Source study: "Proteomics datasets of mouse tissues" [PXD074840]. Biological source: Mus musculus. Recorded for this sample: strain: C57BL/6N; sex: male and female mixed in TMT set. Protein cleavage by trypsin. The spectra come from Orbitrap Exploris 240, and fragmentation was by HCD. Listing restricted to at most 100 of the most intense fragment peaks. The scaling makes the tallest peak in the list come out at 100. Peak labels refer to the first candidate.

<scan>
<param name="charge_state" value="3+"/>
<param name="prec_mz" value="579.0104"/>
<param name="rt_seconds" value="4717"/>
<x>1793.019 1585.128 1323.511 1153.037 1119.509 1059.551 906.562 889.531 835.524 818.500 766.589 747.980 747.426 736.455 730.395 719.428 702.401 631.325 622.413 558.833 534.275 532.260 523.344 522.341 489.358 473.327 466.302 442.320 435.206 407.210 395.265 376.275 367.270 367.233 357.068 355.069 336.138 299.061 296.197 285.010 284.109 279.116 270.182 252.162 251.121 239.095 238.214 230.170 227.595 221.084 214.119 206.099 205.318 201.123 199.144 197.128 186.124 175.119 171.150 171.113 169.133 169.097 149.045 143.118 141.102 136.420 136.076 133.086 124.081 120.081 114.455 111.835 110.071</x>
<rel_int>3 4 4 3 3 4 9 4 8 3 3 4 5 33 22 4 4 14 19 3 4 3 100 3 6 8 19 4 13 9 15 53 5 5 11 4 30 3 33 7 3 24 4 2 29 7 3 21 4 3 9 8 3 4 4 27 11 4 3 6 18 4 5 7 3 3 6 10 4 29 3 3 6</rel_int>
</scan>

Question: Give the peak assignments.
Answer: 376.275 is y1, 523.344 is y2, 622.413 is y3, 736.455 is y4, 835.524 is y5, 906.562 is y6, 279.116 is b2, 336.138 is b3, 435.206 is b4, 532.260 is b5, 631.325 is b6, 730.395 is b7, 719.428 is y4-NH3, 818.500 is y5-NH3, 889.531 is y6-NH3, 251.121 is a2, 407.210 is a4, 702.401 is a7, 143.118 is int VA-CO, 169.133 is int VP-CO, 171.113 is int VA, 171.150 is int VV-CO, 186.124 is int VN-CO, 197.128 is int VP, 199.144 is int VV, 214.119 is int VN, 270.182 is int VVA, 296.197 is int VPV, 395.265 is int VPVV, 466.302 is int PVVVA, 120.081 is Imm-F, 230.170 is tag ion

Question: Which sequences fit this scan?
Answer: MFGVPVVVAVNVFK(tmt)
Assignment confidence: firm, 99%

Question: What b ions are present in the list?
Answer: b2, b3, b4, b5, b6 and b7.